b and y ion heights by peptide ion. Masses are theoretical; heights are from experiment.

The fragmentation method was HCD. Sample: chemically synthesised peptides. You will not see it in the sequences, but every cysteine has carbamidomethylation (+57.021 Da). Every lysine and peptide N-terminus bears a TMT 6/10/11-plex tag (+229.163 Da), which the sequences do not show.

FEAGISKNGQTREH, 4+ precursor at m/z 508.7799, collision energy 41
mz = 156.077, height = 39, assignment = y1 / mz = 285.119, height = 3, assignment = y2 / mz = 364.178, height = 2, assignment = y6++
mz = 377.239, height = 22, assignment = b1 / mz = 441.220, height = 3, assignment = y3 / mz = 506.281, height = 55, assignment = b2
mz = 542.268, height = 14, assignment = y4 / mz = 577.318, height = 30, assignment = b3 / mz = 583.333, height = 2, assignment = b12+++
mz = 596.361, height = 8, assignment = b7++ / mz = 599.828, height = 10, assignment = y8++ / mz = 634.340, height = 100, assignment = b4
mz = 643.344, height = 31, assignment = y9++ / mz = 670.327, height = 5, assignment = y5 / mz = 681.893, height = 2, assignment = b9++
mz = 699.886, height = 2, assignment = y10++ / mz = 727.348, height = 9, assignment = y6 / mz = 747.424, height = 6, assignment = b5
mz = 796.446, height = 1, assignment = b11++ / mz = 834.456, height = 1, assignment = b6 / mz = 841.391, height = 7, assignment = y7

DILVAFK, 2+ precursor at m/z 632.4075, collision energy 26
mz = 345.197, height = 42, assignment = b1 / mz = 376.276, height = 12, assignment = y1 / mz = 458.281, height = 59, assignment = b2
mz = 523.344, height = 40, assignment = y2 / mz = 571.365, height = 86, assignment = b3 / mz = 594.381, height = 99, assignment = y3
mz = 670.434, height = 100, assignment = b4 / mz = 693.450, height = 73, assignment = y4 / mz = 741.471, height = 38, assignment = b5
mz = 806.534, height = 73, assignment = y5 / mz = 888.539, height = 29, assignment = b6 / mz = 919.618, height = 37, assignment = y6

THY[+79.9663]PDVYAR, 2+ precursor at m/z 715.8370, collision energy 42
mz = 175.119, height = 76, assignment = y1 / mz = 246.156, height = 18, assignment = y2 / mz = 312.161, height = 17, assignment = y5++
mz = 331.218, height = 34, assignment = b1 / mz = 404.683, height = 2, assignment = b4++ / mz = 409.219, height = 19, assignment = y3
mz = 462.197, height = 60, assignment = b5++ / mz = 468.277, height = 48, assignment = b2 / mz = 508.288, height = 100, assignment = y4
mz = 511.731, height = 6, assignment = b6++ / mz = 550.732, height = 3, assignment = y8++ / mz = 623.315, height = 4, assignment = y5
mz = 711.306, height = 17, assignment = b3 / mz = 720.367, height = 34, assignment = y6 / mz = 923.386, height = 13, assignment = b5
mz = 963.397, height = 6, assignment = y7 / mz = 1022.455, height = 3, assignment = b6 / mz = 1100.456, height = 6, assignment = y8
mz = 1256.555, height = 3, assignment = b8

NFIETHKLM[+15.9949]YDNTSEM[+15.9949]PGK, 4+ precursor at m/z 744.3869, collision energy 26
mz = 265.679, height = 36, assignment = y3++ / mz = 339.196, height = 19, assignment = y4++ / mz = 376.276, height = 3, assignment = y1
mz = 403.718, height = 3, assignment = y5++ / mz = 433.297, height = 9, assignment = y2 / mz = 447.234, height = 1, assignment = y6++
mz = 530.350, height = 100, assignment = y3 / mz = 584.657, height = 1, assignment = b10+++ / mz = 622.999, height = 4, assignment = b11+++
mz = 661.013, height = 4, assignment = b12+++ / mz = 664.890, height = 3, assignment = b7++ / mz = 677.385, height = 10, assignment = y4
mz = 694.696, height = 12, assignment = b13+++ / mz = 714.364, height = 1, assignment = y14+++ / mz = 721.432, height = 3, assignment = b8++
mz = 723.707, height = 9, assignment = b14+++ / mz = 733.408, height = 3, assignment = b4 / mz = 748.046, height = 1, assignment = y15+++
mz = 766.721, height = 43, assignment = b15+++ / mz = 806.428, height = 6, assignment = y5 / mz = 815.733, height = 81, assignment = b16+++
mz = 876.481, height = 1, assignment = b10++ / mz = 893.460, height = 4, assignment = y6 / mz = 933.995, height = 3, assignment = b11++
mz = 991.016, height = 3, assignment = b12++ / mz = 1041.540, height = 4, assignment = b13++ / mz = 1085.056, height = 3, assignment = b14++
mz = 1149.578, height = 10, assignment = b15++ / mz = 1223.095, height = 6, assignment = b16++